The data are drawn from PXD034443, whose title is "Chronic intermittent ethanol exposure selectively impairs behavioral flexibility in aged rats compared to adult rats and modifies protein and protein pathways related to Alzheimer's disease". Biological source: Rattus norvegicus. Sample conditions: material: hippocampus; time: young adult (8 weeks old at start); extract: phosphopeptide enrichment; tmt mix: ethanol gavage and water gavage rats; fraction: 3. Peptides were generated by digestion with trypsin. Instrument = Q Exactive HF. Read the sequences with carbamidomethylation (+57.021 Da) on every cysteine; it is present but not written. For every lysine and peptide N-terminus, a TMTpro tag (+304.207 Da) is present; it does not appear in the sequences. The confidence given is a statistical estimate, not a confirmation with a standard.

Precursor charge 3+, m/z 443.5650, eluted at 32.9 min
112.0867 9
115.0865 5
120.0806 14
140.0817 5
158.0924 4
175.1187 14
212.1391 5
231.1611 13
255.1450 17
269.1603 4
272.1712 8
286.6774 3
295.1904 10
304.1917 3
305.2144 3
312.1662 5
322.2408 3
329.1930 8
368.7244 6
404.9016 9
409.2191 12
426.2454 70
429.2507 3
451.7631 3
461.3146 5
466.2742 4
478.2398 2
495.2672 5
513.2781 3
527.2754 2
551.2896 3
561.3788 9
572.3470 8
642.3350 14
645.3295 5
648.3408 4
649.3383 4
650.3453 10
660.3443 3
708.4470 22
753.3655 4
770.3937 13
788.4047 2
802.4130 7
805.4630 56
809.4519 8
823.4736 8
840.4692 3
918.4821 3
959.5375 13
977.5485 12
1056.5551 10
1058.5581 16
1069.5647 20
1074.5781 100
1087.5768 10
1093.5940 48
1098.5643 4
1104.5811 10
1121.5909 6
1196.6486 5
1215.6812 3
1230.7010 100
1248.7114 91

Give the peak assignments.
175.1187 = y1; 272.1712 = y2; 329.1930 = y3; 426.2454 = y4; 461.3146 = b1; 231.1611 = b1++; 295.1904 = b2++; 368.7244 = b3++; 158.0924 = y1-NH3; 255.1450 = y2-NH3; 312.1662 = y3-NH3; 409.2191 = y4-NH3; 495.2672 = y5-H3PO4; 642.3350 = y6-H3PO4; 770.3937 = y7-H3PO4; 572.3470 = b2-NH3; 286.6774 = b2-NH3++; 805.4630 = b4-H3PO4; 451.7631 = b5-H3PO4++; 959.5375 = b6-H3PO4; 561.3788 = a2; 708.4470 = a3; 112.0867 = imm. R-NH3; 120.0806 = imm. F; 305.2144 = cleaved tag

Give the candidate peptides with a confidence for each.
RQFS[+79.9663]PGPR (prob. 99%)

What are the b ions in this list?
b1, b2 and b3.

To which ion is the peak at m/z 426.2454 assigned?
m/z 426.2454 is y4: the last 4 residues (PGPR), charge 1+.